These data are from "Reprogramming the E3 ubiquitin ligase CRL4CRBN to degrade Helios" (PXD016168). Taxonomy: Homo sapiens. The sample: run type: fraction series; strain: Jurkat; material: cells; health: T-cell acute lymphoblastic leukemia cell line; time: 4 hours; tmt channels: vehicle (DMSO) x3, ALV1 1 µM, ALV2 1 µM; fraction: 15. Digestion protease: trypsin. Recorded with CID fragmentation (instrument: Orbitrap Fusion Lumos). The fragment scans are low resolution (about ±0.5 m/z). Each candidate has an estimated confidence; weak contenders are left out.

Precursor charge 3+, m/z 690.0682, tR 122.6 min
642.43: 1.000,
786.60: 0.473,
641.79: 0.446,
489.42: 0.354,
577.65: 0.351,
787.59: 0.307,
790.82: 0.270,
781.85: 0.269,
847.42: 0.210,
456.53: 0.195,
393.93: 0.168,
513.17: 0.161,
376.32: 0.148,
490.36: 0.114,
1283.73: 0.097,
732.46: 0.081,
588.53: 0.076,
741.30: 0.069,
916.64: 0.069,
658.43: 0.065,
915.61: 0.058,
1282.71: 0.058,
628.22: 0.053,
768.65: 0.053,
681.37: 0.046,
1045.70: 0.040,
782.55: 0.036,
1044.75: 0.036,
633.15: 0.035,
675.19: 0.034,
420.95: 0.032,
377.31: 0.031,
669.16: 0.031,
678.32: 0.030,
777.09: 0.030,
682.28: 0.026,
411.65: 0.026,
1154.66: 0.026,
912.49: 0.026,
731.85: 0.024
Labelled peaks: y_1 +K(+229.16) (376.32), y_2 +I (489.42), y_3 +V (588.53), y_5 +PT (786.60), y_5^2+ (393.93), y_6 +E (915.61), y_7 +E (1044.75), b_5^2+ (420.95), b_6^2+ +A (456.53), b_7^2+ +L (513.17), b_8^2+ +E (577.65), b_9 +E (1282.71), b_9^2+ (641.79), b_12^2+ +PTV (790.82), b_13^2+ +I (847.42), y_5-H2O (768.65), b_10-H2O^2+ (681.37), b_12-H2O^2+ or b_12-NH3^2+ (781.85), y_1 iso1 (377.31), y_2 iso1 (490.36), y_5 iso1 (787.59)
Top hit: (+229.16)-C(+57.02)LHSLALEEPTVIK(+229.16) (0.99)
Chemical formula: C87[13C]8H160N20[15N]2O26S | Calculated monoisotopic mass: 2067.1804 Da | Precursor error: +1.1 ppm | Backbone bonds with an ion: 8 of 13 | Taxon: Homo sapiens | Neutral mass: 2067.183 Da | Order not fixed by the main ion series: C1-L5, P10-T11